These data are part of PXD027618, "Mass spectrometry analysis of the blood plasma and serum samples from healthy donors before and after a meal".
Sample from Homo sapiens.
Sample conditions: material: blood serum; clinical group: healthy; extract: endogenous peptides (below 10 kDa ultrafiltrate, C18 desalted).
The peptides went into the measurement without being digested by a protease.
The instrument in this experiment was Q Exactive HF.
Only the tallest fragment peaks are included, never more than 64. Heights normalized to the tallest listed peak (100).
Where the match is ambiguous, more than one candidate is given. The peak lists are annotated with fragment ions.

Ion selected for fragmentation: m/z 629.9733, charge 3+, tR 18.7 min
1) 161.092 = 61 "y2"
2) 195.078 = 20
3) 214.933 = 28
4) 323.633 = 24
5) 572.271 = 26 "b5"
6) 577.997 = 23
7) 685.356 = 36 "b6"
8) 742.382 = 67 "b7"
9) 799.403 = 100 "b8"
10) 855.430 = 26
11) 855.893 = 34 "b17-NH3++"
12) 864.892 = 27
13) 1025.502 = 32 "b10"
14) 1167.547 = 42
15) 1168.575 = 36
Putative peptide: ESRAQLGGPEAAKSDETAA
Estimated probability: 90%
Intensity explained: 61%; Bond coverage: 6 of 18; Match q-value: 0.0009; Source protein: Heat shock protein beta-1 (HSPB1, P04792); Protein positions: 186-204; Precursor neutral mass: 1886.898 Da